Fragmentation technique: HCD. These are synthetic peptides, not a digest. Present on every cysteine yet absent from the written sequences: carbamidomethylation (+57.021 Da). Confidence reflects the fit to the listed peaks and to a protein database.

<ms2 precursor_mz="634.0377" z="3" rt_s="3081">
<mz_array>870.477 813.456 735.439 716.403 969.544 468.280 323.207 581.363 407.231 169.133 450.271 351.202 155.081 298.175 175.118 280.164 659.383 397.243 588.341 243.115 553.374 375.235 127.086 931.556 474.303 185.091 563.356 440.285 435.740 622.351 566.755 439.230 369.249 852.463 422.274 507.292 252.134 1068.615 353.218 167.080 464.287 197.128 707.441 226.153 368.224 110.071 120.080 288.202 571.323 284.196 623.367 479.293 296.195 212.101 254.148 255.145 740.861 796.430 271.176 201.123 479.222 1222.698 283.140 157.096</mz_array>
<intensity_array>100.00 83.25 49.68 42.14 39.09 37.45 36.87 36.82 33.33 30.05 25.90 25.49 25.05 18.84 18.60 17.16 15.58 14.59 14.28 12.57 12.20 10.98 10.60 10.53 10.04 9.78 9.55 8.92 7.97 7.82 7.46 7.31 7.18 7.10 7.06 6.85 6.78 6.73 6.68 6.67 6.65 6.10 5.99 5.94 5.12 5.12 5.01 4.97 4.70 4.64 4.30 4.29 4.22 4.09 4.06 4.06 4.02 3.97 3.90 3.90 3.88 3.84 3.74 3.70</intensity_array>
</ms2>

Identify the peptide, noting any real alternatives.
1. PSLVALPGPVVGPGANVSLR | high, 99%

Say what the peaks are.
{"127.086": "PG-CO internal", "155.081": "PG internal", "157.096": "a2", "167.080": "b2-H2O", "169.133": "PV-CO internal", "175.118": "y1", "185.091": "b2", "197.128": "PV internal", "201.123": "SL internal", "212.101": "GPG internal", "252.134": "PGP internal", "254.148": "GPV internal", "271.176": "y2-NH3", "280.164": "b3-H2O", "283.140": "GPGA internal", "284.196": "LVA internal", "288.202": "y2", "296.195": "PVV internal", "298.175": "b3", "351.202": "PGPV internal", "353.218": "GPVV internal", "369.249": "a4", "375.235": "y3", "397.243": "b4", "407.231": "y8 2+", "435.740": "y9 2+", "439.230": "PGANV internal", "440.285": "a5", "450.271": "b5-H2O", "468.280": "b5", "474.303": "y4", "507.292": "PGPVVG internal", "563.356": "b6-H2O", "571.323": "y5-NH3", "581.363": "b6", "588.341": "y5", "659.383": "y6", "707.441": "a8", "716.403": "y7", "735.439": "b8", "796.430": "y8-NH3", "813.456": "y8", "852.463": "y9-H2O", "870.477": "y9", "931.556": "b10", "969.544": "y10", "1068.615": "y11", "1222.698": "y13"}

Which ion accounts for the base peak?
The signal at m/z 870.477 corresponds to y9, namely the last 9 residues (GPGANVSLR), charge 1+.

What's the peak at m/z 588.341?
The ion observed at m/z 588.341 is y5. It represents the last 5 residues (NVSLR), charge 1+.

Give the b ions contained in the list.
b2, b3, b4, b5, b6, b8 and b10.

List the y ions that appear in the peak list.
y1, y2, y3, y4, y5, y6, y7, y8, y9, y10, y11 and y13.